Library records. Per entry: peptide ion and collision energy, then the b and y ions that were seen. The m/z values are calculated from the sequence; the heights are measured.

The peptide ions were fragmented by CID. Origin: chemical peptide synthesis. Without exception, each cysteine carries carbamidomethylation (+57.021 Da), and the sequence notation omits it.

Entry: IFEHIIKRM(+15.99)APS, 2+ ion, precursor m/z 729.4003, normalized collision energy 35
527.261|0.47 b4
534.803|0.41 y9 2+
577.276|0.29 y5
592.834|0.12 b9 2+
599.324|0.18 y10 2+
628.353|1.00 b10 2+
640.345|0.59 b5
672.858|0.18 y11 2+
676.879|0.35 b11 2+
705.371|0.24 y6
753.429|0.29 b6
818.455|0.53 y7
881.524|0.06 b7
931.539|0.18 y8
1037.625|0.12 b8
1068.598|0.06 y9
1255.698|0.12 b10

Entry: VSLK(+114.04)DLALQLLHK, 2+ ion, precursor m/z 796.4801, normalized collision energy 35
284.172|0.19 y2
300.192|0.03 b3
376.245|0.02 y6 2+
385.724|0.03 b6 2+
397.256|0.22 y3
411.763|0.02 y7 2+
477.785|0.03 b8 2+
510.340|0.38 y4
525.819|0.07 y9 2+
542.330|0.40 b4
598.356|0.05 b10 2+
638.398|0.48 y5
646.888|0.67 y10 2+
654.898|0.16 b11 2+
657.357|0.36 b5
703.430|0.84 y11 2+
723.427|0.28 b12 2+
746.946|0.46 y12 2+
751.482|0.79 y6
770.441|0.41 b6
822.520|0.57 y7
841.478|0.36 b7
935.604|0.58 y8
954.562|0.39 b8
1050.631|1.00 y9
1082.620|0.25 b9
1195.704|0.27 b10
1292.769|0.14 y10
1308.789|0.43 b11
1405.853|0.03 y11
1445.848|0.14 b12

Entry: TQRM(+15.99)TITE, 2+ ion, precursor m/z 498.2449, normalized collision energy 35
148.060|0.07 y1
230.114|0.05 b2
249.108|0.71 y2
267.129|0.01 b4 2+
362.192|0.04 y3
374.195|0.07 b6 2+
383.692|0.03 y6 2+
386.215|0.03 b3
424.718|0.43 b7 2+
447.721|0.03 y7 2+
463.240|0.03 y4
533.250|0.02 b4
610.275|0.02 y5
634.298|0.07 b5
747.382|1.00 b6
766.376|0.15 y6
848.429|0.19 b7

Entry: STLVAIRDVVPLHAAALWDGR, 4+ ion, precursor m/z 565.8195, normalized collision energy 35
189.087|0.02 b2
232.140|0.03 y2
302.171|0.02 b3
401.239|0.02 b4
402.884|0.01 y11 3+
472.277|0.01 b5
478.282|0.05 b9 2+
498.754|0.02 y9 2+
527.816|0.04 b10 2+
533.247|0.12 y4
538.982|0.02 b16 3+
576.343|0.01 b11 2+
597.000|0.06 y16 3+
603.823|0.09 y11 2+
620.680|0.28 y17 3+
638.703|0.01 b18 3+
646.331|0.02 y5
653.702|0.58 y18 3+
691.397|1.00 y19 3+
702.891|0.01 y13 2+
717.368|0.03 y6
725.080|0.02 y20 3+
741.462|0.01 b7
760.404|0.04 y14 2+
788.405|0.02 y7
807.970|0.03 b16 2+
859.442|0.02 y8
864.512|0.02 b17 2+
955.557|0.01 b9

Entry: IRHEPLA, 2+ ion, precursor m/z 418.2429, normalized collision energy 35
203.139|0.04 y2
270.192|0.04 b2
300.192|0.23 y3
317.177|0.48 b5 2+
373.719|1.00 b6 2+
407.251|0.12 b3
536.294|0.36 b4
566.293|0.03 y5
633.347|0.04 b5

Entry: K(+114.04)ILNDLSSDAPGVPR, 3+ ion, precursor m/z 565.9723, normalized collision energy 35
175.119|0.04 y1
186.124|0.01 y3 2+
235.160|0.01 b3 2+
263.161|0.35 y5 2+
272.172|0.23 y2
298.679|0.05 y6 2+
349.695|0.02 b5 2+
356.229|0.07 b2
371.240|0.05 y3
399.709|0.07 y8 2+
406.237|0.10 b6 2+
428.262|0.14 y4
443.225|0.12 y9 2+
449.753|0.09 b7 2+
469.313|0.08 b3
493.269|0.08 b8 2+
499.767|0.09 y10 2+
525.314|1.00 y5
550.783|0.58 b9 2+
557.280|0.34 y11 2+
583.356|0.04 b4
586.301|0.86 b10 2+
596.352|0.16 y6
614.302|0.10 y12 2+
634.828|0.15 b11 2+
663.338|0.11 b12 2+
670.844|0.07 y13 2+
698.383|0.15 b5
711.378|0.17 y7
712.873|0.37 b13 2+
727.386|0.11 y14 2+
761.399|0.03 b14 2+
798.410|0.11 y8
811.467|0.11 b6
885.442|0.10 y9
898.499|0.05 b7
985.531|0.04 b8
998.527|0.01 y10
1100.558|0.01 b9
1171.595|0.09 b10

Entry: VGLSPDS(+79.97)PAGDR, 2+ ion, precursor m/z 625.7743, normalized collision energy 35
270.181|0.02 b3
341.631|0.01 y6 2+
347.167|0.02 y3
357.213|0.08 b4
399.145|0.01 y7 2+
447.671|0.08 y8 2+
454.266|0.02 b5
491.187|0.13 y9 2+
515.257|0.07 y5
547.729|0.05 y10 2+
569.293|0.10 b6
576.240|1.00 y11 2+
682.256|0.04 y6
797.283|0.03 y7
894.335|0.25 y8
981.367|0.08 y9
1076.430|0.02 b11

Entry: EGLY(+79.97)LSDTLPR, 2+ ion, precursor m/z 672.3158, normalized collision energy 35
272.172|0.86 y2
300.155|0.02 b3
385.256|0.35 y3
486.303|0.30 y4
522.742|0.12 y8 2+
543.185|0.10 b4
579.284|0.32 y9 2+
601.330|0.45 y5
607.794|0.05 y10 2+
656.269|0.11 b5
688.362|1.00 y6
743.301|0.04 b6
801.446|0.62 y7
858.328|0.09 b7
959.376|0.04 b8
1044.476|0.28 y8
1072.460|0.12 b9
1169.513|0.01 b10

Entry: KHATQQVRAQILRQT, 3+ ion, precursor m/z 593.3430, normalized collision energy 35
510.789|0.03 b9 2+
517.309|0.03 y4
670.891|0.03 y11 2+
721.415|0.32 y12 2+
756.934|1.00 y13 2+
758.452|0.19 y6
825.463|0.61 y14 2+

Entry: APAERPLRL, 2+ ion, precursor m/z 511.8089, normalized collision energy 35
327.724|0.44 y5 2+
369.177|0.06 b4
446.262|1.00 b8 2+
476.290|0.12 y8 2+
498.340|0.31 y4
525.278|0.12 b5
735.415|0.06 b7

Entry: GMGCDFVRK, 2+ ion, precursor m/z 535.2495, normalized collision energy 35
189.069|0.05 b2
246.091|0.03 b3
275.179|0.01 y4 2+
303.214|0.13 y2
332.692|0.05 y5 2+
402.282|0.09 y3
406.121|0.02 b4
412.708|0.17 y6 2+
441.219|1.00 y7 2+
462.197|0.02 b8 2+
506.739|0.21 y8 2+
521.148|0.10 b5
549.351|0.38 y4
664.378|0.30 y5
668.217|0.02 b6
767.285|0.03 b7
824.408|0.10 y6
881.430|0.46 y7
923.386|0.14 b8

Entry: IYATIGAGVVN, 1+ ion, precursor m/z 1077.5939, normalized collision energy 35
459.256|0.04 y5
516.278|0.33 y6
562.324|0.07 b5
629.362|0.15 y7
690.382|0.11 b7
730.409|0.15 y8
747.404|0.15 b8
801.446|0.11 y9
846.472|0.98 b9
945.540|1.00 b10

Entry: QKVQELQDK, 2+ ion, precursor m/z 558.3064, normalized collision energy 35
242.648|0.07 b4 2+
252.145|0.02 y4 2+
257.161|0.21 b2
262.140|0.05 y2
307.169|0.03 b5 2+
316.666|0.03 y5 2+
356.229|0.30 b3
363.711|0.02 b6 2+
380.695|0.12 y6 2+
390.198|0.08 y3
427.740|0.05 b7 2+
430.230|0.68 y7 2+
484.288|0.12 b4
485.254|0.17 b8 2+
494.277|0.25 y8 2+
503.282|0.05 y4
613.330|0.03 b5
632.325|0.04 y5
726.414|0.04 b6
760.384|1.00 y6
854.473|0.07 b7
859.452|0.38 y7
969.500|0.11 b8
987.547|0.04 y8